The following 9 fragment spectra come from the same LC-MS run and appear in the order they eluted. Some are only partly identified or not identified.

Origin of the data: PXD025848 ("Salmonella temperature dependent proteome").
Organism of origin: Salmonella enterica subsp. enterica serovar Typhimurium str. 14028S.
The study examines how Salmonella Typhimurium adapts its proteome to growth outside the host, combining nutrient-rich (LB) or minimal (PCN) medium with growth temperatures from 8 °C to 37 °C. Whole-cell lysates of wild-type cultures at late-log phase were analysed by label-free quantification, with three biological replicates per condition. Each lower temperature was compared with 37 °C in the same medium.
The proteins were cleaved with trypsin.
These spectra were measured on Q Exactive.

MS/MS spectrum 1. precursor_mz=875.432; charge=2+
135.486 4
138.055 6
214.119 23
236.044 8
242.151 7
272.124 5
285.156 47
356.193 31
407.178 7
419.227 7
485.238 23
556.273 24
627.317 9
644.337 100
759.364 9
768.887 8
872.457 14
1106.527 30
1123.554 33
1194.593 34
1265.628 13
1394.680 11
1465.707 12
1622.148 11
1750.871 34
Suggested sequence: [Carbamyl]-AVAAEAAGGHLDPQNTGK 90%
Peak identities: 214.119 = b2 | 242.151 = int(VAA) | 272.124 = int(AAE) | 285.156 = b3 | 356.193 = b4 | 419.227 = y4 | 485.238 = b5 | 556.273 = b6 | 627.317 = b7 | 644.337 = y6 | 759.364 = y7 | 768.887 = y16^2 | 872.457 = y8 | 1106.527 = b12 | 1123.554 = y11 | 1194.593 = y12 | 1265.628 = y13 | 1394.680 = y14 | 1465.707 = y15

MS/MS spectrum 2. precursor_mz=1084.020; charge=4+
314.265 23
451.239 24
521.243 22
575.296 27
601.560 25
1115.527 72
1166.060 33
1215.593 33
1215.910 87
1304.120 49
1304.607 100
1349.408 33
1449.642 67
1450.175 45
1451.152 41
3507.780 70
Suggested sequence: LFWQLPGVYSTAAGYAGGYTPN[Deamidated]PTYREVC[Carbamidomethyl]SGQTGHAEAVR 40% or LFWQLPGVYSTAAGYAGGYTPNPTYREVC[Carbamidomethyl]SGQ[Deamidated]TGHAEAVR 5%
Positional isomers that this scan does not fully resolve.
Peak identities for the leading candidate: 575.296 = b4 | 1115.527 = y20^2 | 1166.060 = y21^2 | 1215.910 = y35^3 | 1304.607 = y24^2 | 1450.175 = y27^2

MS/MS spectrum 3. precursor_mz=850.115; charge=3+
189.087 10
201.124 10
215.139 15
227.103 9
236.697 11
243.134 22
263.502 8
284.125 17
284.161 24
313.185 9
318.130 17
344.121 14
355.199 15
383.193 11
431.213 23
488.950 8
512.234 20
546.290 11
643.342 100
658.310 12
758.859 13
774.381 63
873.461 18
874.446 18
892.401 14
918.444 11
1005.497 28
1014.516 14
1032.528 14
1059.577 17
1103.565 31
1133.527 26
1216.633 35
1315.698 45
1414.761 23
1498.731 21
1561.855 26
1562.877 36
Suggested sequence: STLELGGNDVFVVLDDADLEKAVK as its M+1 isotope 90%
Peak identities: 189.087 = b2 | 284.161 = b3-H2O | 344.121 = int(GGND) | 431.213 = b4 | 1103.565 = y10 | 1133.527 = b11 | 1216.633 = y11 | 1315.698 = y12 | 1414.761 = y13 | 1561.855 = y14

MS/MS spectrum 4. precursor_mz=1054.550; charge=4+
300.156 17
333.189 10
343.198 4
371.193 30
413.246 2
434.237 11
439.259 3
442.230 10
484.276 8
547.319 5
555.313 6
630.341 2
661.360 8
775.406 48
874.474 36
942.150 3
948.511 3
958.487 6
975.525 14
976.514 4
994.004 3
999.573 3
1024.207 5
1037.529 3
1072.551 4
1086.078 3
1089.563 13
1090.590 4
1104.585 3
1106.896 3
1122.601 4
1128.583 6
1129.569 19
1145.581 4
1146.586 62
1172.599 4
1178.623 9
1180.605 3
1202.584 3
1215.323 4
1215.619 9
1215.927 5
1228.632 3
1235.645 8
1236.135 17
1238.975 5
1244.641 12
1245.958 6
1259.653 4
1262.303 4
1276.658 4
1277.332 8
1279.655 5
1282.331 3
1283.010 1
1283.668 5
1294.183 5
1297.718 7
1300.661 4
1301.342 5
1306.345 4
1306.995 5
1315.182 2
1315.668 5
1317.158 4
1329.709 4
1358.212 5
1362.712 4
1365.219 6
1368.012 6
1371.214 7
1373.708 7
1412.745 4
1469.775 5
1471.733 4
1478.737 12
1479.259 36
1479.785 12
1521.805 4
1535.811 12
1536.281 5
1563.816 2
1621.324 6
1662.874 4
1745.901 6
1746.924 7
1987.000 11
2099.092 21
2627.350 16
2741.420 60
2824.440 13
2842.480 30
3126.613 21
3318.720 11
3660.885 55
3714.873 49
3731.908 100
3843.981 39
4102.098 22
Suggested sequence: IDAALAQVDTLRSDLGAVQNRFN[Deamidated]SAITNLGNTVNNLTSAR 45% or IDAALAQVDTLRSDLGAVQN[Deamidated]RFNSAITNLGNTVNNLTSAR 40% or IDAALAQVDTLRSDLGAVQ[Deamidated]NRFNSAITNLGNTVNNLTSAR 10%
Positional isomers that this scan does not fully resolve.
Peak identities for the leading candidate: 300.156 = b3 | 333.189 = y3 | 343.198 = a4 | 371.193 = b4 | 434.237 = y4 | 484.276 = b5 | 547.319 = y5 | 555.313 = b6 | 630.341 = y12^2 | 661.360 = y6 | 775.406 = y7 | 874.474 = y8 | 958.487 = y9-NH3 | 975.525 = y9 | 1072.551 = y10-NH3 | 1089.563 = y10 | 1104.585 = b21^2 | 1106.896 = y31^3 | 1128.583 = y11-H2O | 1129.569 = y11-NH3 | 1146.586 = y11 | 1235.645 = b23^2 | 1244.641 = y35^3 | 1259.653 = y12 | 1279.655 = y24-H2O^2 | 1282.331 = y36^3 | 1317.158 = y25^2 | 1329.709 = y38^3 | 1362.712 = b26-NH3^2 | 1365.219 = y26-NH3^2 | 1371.214 = b26^2 | 1373.708 = y13 | 1412.745 = b27-H2O^2 | 1469.775 = b14 | 1563.816 = b30^2 | 1745.901 = y17 | 2741.420 = b26 | 2824.440 = b27-H2O | 2842.480 = b27 | 3126.613 = b30 | 3318.720 = y31 | 3660.885 = y34 | 3714.873 = y35-NH3 | 3731.908 = y35 | 4102.098 = y39

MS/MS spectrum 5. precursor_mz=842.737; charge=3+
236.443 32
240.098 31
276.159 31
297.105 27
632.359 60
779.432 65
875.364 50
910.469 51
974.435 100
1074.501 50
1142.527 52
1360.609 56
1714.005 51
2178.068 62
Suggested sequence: [Carbamyl]-AMTYHLDVVSAEQQMFSGLVEK 35%
Peak identities: 276.159 = y2 | 632.359 = y6 | 779.432 = y7 | 875.364 = b7 | 910.469 = y8 | 974.435 = b8 | 1142.527 = b10-H2O | 1360.609 = b12

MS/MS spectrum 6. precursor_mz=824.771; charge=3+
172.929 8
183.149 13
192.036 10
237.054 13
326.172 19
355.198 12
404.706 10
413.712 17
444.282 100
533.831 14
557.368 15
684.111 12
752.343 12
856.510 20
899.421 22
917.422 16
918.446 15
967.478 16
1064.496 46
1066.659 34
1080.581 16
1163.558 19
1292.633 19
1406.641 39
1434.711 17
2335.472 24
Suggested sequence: [Carbamyl]-RINTQC[Carbamidomethyl]TFVENPLDALIPSLK 30%
Peak identities: 326.172 = int(PLD) | 444.282 = y4 | 533.831 = y10^2 | 557.368 = y5 | 752.343 = b12^2 | 856.510 = y8 | 899.421 = b7-H2O | 917.422 = b7 | 1064.496 = b8 | 1066.659 = y10 | 1163.558 = b9 | 1406.641 = b11

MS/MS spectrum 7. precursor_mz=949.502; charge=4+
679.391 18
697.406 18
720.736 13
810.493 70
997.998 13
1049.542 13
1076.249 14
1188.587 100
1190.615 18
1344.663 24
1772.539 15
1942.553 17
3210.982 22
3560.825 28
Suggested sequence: VHFLTVIPSLPYYASLGLAYSAELPAMDDLKAEAK as its M+1 isotope 60%
Peak identities: 679.391 = b6-H2O | 697.406 = b6 | 810.493 = b7 | 1188.587 = y11

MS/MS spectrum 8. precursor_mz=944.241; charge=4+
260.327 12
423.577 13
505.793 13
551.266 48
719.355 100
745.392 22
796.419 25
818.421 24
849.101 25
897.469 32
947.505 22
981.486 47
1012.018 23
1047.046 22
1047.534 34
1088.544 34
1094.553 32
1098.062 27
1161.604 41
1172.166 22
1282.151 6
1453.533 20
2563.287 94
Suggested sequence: no confident match

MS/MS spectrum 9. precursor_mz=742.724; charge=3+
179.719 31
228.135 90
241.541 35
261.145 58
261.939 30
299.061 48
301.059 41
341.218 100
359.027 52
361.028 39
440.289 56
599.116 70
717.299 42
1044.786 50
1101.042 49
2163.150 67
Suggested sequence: [Carbamyl]-AILVESGQPVEFDEPLVVIE 40%
Peak identities: 228.135 = b2 | 261.145 = y2 | 341.218 = b3 | 440.289 = b4